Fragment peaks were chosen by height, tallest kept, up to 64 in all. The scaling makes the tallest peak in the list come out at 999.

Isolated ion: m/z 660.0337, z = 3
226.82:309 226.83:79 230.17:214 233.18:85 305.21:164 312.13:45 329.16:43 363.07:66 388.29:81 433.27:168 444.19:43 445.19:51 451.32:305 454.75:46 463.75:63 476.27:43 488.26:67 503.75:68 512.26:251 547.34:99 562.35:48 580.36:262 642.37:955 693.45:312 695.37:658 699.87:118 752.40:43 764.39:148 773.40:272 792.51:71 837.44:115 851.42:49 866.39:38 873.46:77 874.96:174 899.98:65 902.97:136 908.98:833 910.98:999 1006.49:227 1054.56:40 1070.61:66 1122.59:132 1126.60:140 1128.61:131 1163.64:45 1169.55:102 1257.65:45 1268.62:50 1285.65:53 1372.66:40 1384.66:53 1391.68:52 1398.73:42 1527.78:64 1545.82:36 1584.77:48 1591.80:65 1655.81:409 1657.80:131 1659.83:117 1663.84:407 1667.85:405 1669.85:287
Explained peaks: y1 451.32, y2 580.36, y3 693.45, y4 792.51, y6 1070.61, y8(2+) 642.37, y10 1545.82, b1 433.27, b3 695.37, b4 752.40, b5(2+) 454.75, b6(2+) 512.26, b8 1285.65, b9 1398.73, b9(2+) 699.87, b10 1527.78, b10(2+) 764.39, y2-H2O 562.35, b6-NH3 1006.49, b6-NH3(2+) 503.75, b7-NH3 1169.55, b8-NH3 1268.62, a8 1257.65, int. DGR 329.16, cleaved tag 305.21
Rank 1: [TMTpro]-QFDGRDYVLEK[TMTpro]
Match probability: 0.99
PTMs: a TMTpro tag on the N-terminus and a TMTpro tag on K11; Molecular formula: C77[13C]14H142N18[15N]4O26; Bond coverage: 9 of 10; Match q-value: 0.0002; Protein: 3-oxoacid CoA-transferase subunit A (Bd2096, Q6MLB8); Species: Bdellovibrio bacteriovorus

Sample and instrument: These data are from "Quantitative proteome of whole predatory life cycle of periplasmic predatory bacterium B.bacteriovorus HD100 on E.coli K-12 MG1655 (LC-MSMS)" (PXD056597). The sample derives from Bdellovibrio bacteriovorus HD100. Sample conditions: strain: HD100 and K-12 MG1655; material: cell pellet; genotype: wild type; medium: Ca/HEPES buffer. Digested with trypsin. Data acquired on Orbitrap Fusion Lumos.